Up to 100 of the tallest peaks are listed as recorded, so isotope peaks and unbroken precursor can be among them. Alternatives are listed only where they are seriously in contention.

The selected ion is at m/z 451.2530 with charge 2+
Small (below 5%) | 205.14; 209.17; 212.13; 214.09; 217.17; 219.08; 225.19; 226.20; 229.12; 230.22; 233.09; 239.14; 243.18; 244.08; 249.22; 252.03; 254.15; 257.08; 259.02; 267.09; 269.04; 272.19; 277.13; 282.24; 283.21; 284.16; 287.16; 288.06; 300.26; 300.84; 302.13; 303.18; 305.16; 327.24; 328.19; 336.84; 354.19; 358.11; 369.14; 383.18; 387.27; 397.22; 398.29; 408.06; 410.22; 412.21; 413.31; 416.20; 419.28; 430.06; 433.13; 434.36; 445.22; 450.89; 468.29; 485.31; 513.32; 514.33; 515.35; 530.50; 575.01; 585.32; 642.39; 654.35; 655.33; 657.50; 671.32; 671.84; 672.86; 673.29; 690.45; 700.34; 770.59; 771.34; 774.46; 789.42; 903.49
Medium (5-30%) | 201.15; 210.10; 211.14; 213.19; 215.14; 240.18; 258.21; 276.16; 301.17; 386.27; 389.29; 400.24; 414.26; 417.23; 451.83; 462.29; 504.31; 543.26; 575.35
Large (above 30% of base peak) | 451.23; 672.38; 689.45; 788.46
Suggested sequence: LVNADLEK [very strong, 99%]
Modified residues: none
Theoretical neutral mass: 900.4916 Da
Mass error: -0.2 ppm
Intensity explained: 49%
Bond coverage: 6 of 7
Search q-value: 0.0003
Observed mass: 900.491 Da
Residues whose order the peaks leave open: E7-K8
Peak labels:
213.19	b2+
258.21	y2-H2O+
276.16	y2+
327.24	b3+
389.29	y3+
485.31	a5+
504.31	y4+
513.32	b5+
575.35	y5+
672.38	y6-NH3+
689.45	y6+
690.45	y6+ isotope
788.46	y7+
789.42	y7+ isotope

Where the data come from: The proteins underwent trypsin digestion. Fragmentation | HCD. Fragment m/z values are accurate only to about 0.5.